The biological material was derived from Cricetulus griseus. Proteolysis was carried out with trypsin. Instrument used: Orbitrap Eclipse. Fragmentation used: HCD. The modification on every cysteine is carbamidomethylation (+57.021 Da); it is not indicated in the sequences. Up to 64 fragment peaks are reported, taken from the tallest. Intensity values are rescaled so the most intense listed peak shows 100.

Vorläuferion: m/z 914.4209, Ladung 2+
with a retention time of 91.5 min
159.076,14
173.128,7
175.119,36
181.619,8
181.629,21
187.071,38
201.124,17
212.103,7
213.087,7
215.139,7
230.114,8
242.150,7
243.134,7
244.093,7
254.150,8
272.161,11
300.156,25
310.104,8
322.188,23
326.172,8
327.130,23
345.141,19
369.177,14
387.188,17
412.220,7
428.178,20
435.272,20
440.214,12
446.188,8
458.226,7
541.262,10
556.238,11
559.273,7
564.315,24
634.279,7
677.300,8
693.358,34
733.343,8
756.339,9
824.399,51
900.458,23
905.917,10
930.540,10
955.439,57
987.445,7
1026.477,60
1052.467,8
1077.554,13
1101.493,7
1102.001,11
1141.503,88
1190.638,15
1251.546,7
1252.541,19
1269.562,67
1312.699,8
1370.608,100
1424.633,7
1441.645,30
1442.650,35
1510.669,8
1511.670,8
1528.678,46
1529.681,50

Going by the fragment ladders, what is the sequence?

Precursor (2+) at m/z 914.4209: neutral mass 1826.827 Da.

The y series is read from the C-terminus and starts from water plus a proton (19.018):
y1 175.119: +156.101 = R
y2 322.188: +147.069 = F
y3 435.272: +113.084 = L/I
y4 564.315: +129.043 = E
y5 693.358: +129.043 = E
y6 824.399: +131.041 = M
y7 955.439: +131.040 = M
y8 1026.477: +71.038 = A
y9 1141.503: +115.026 = D
y10 1269.562: +128.059 = Q
y11 1370.608: +101.046 = T
y12 1441.645: +71.037 = A
y13 1528.678: +87.033 = S
MH+ minus the last y ion: 299.16 = perhaps L/I + W (order unknown)

From a start of one proton (1.007), the b ions read from the N-terminal end:
b? 187.071: +186.064 = perhaps W, or A + D, or E + G (order unknown)
b? 300.156: +113.085 = L/I
b? 387.188: +87.032 = S
b? 458.226: +71.038 = A
b? 559.273: +101.047 = T

These steps get as far as [186.064 Da]LSATQDAMMEELFR, leaving the gaps open. Each L may be isoleucine.

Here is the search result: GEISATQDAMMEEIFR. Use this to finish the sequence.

186.064 Da is GE, whose residues add up to 186.064.
Calculated mass 1826.818 Da; observed 1826.827 Da.

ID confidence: firm
Peak annotations: 159.076 a2, 173.128 IS-CO internal, 175.119 y1, 187.071 b2, 201.124 IS internal, 212.103 TQ-H2O internal, 215.139 EI-CO internal, 230.114 TQ internal, 243.134 EI internal, 244.093 QD internal, 272.161 a3, 300.156 b3, 322.188 y2, 327.130 TQD-H2O internal, 345.141 TQD internal, 369.177 b4-H2O, 387.188 b4, 435.272 y3, 440.214 b5-H2O, 458.226 b5, 541.262 b6-H2O, 559.273 b6, 564.315 y4, 677.300 y11-NH3 2+, 693.358 y5, 824.399 y6, 955.439 y7, 1026.477 y8, 1141.503 y9, 1251.546 y10-H2O, 1252.541 y10-NH3, 1269.562 y10, 1370.608 y11, 1424.633 y12-NH3, 1441.645 y12, 1442.650 y12 isotope, 1510.669 y13-H2O, 1511.670 y13-H2O isotope, 1528.678 y13, 1529.681 y13 isotope